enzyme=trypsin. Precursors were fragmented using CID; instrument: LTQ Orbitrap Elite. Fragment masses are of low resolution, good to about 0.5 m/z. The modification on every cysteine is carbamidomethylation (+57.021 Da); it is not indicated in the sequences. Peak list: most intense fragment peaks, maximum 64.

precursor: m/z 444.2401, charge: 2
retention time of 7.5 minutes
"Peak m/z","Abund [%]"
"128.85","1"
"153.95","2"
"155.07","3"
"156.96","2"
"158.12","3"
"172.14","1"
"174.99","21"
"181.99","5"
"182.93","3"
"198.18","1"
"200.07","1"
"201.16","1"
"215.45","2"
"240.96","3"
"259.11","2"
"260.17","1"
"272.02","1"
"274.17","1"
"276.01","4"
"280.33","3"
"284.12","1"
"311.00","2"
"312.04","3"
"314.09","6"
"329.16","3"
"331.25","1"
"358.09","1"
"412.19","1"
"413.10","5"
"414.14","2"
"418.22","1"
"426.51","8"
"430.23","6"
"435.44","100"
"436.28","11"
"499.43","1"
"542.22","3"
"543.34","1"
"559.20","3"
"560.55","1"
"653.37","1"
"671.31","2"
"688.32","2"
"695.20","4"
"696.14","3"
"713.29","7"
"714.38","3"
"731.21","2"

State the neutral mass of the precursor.
886.466 Da = 2 × (m/z − 1.00728).

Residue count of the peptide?
7 residues long.

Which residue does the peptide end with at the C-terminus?
That is arginine (R).

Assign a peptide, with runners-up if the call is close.
QAEEVRR
Reliability: 99%

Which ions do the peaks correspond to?
158.12 (y1-17), 174.99 (y1), 181.99 (b2-18), 280.33 (y4^2), 311.00 (b3-18), 312.04 (b3-17), 314.09 (y2-17), 329.16 (b3), 430.23 (y3), 435.44 (precursor-18^2), 542.22 (y4-17), 543.34 (y4-17 iso1), 559.20 (y4), 671.31 (y5-17), 688.32 (y5), 695.20 (b6-18), 713.29 (b6), 714.38 (b6 iso1)

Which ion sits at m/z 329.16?
The signal at m/z 329.16 corresponds to b3, namely the first 3 residues (QAE), charge 1+.

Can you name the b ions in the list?
b3 and b6.

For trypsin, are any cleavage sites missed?
1, after R6.

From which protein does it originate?
Inosine-5'-monophosphate dehydrogenase (guaB, P0ADG8), residues 79 to 85.